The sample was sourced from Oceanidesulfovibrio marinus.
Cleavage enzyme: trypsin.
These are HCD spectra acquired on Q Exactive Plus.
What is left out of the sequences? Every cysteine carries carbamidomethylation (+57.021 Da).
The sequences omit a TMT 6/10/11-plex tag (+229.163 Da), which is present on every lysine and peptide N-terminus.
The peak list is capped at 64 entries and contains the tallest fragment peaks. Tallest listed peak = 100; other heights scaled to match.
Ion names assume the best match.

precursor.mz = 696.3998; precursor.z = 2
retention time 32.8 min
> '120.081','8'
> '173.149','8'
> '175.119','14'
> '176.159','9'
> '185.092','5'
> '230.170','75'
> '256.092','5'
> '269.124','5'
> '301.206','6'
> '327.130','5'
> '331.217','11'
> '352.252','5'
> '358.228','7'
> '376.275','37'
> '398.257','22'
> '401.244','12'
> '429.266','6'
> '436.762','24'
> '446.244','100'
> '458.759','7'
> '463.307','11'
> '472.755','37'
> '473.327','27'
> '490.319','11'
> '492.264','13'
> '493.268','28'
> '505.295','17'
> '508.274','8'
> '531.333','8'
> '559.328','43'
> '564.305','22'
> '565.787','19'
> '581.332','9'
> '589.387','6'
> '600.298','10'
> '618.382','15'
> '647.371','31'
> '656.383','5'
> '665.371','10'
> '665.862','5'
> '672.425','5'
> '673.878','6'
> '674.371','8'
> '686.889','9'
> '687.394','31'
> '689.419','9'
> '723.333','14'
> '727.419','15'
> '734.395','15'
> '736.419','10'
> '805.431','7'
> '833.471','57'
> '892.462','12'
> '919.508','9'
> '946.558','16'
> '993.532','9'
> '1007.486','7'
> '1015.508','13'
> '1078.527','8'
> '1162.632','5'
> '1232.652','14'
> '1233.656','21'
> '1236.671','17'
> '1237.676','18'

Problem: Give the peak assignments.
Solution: b2 446.244 | tag ion 230.170 | y5 833.471 | b3 559.328 | y1 376.275 | y3-H2O 647.371 | parent-H2O^2 687.394 | y6 946.558 | b5 727.419 | y2 463.307 | b1 331.217 | y4 736.419 | a3 531.333 | b4 656.383

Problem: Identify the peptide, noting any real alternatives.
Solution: TDIPAW(+15.99)SK (90%)

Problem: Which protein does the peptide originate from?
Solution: Sulfurtransferase TusA family protein (DQK91_16360, A0A6P1ZDI1), residues 53 to 60.